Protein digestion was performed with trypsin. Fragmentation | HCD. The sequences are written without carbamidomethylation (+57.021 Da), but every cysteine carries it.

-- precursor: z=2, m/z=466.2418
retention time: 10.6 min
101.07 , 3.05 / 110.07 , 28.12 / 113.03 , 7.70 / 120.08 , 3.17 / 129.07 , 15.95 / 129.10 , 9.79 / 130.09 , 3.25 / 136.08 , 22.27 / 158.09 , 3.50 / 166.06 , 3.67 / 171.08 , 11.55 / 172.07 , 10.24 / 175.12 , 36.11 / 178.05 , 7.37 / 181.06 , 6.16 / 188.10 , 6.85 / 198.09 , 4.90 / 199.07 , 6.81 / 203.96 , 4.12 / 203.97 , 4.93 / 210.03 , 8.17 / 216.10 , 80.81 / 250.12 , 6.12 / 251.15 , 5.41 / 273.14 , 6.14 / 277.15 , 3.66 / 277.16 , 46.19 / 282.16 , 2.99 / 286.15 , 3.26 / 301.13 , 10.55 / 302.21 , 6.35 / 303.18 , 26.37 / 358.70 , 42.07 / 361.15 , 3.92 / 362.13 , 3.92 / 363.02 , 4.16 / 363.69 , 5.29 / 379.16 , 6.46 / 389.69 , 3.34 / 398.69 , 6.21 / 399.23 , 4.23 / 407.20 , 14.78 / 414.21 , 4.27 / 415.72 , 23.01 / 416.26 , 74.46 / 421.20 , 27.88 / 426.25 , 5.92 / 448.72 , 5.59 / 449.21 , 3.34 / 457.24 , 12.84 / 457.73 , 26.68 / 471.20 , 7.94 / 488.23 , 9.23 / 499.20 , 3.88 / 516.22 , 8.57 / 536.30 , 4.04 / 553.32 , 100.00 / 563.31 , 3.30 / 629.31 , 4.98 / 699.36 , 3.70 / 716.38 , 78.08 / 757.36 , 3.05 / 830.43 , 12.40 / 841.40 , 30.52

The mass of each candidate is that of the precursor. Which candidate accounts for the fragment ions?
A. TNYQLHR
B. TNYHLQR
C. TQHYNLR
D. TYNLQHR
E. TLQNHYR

Chosen: B (TNYHLQR). b and y ion matches: 10 for A, 14 for B, 4 for C, 7 for D and 5 for E.

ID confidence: near certain, 99%
Ions assigned: 553.32 -> y4, 216.10 -> b2, 716.38 -> y5, 416.26 -> y3, 277.16 -> y4^2, 358.70 -> y5^2, 175.12 -> y1, 110.07 -> immonium H, 457.73 -> p-NH3^2, 303.18 -> y2, 415.72 -> y6^2, 136.08 -> immonium Y, 407.20 -> y6-NH3^2, 457.24 -> p-H2O^2, 830.43 -> y6, 301.13 -> internal YH, 488.23 -> a4, 516.22 -> b4, 188.10 -> a2, 199.07 -> b2-NH3, 379.16 -> b3, 273.14 -> internal YH-CO, 251.15 -> internal HL, 629.31 -> b5, 198.09 -> b2-H2O, 414.21 -> internal YHL, 399.23 -> y3-NH3, 536.30 -> y4-NH3, 362.13 -> b3-NH3, 361.15 -> b3-H2O, 499.20 -> b4-NH3, 699.36 -> y5-NH3, 158.09 -> y1-NH3, 286.15 -> y2-NH3, 101.07 -> immonium Q, 757.36 -> b6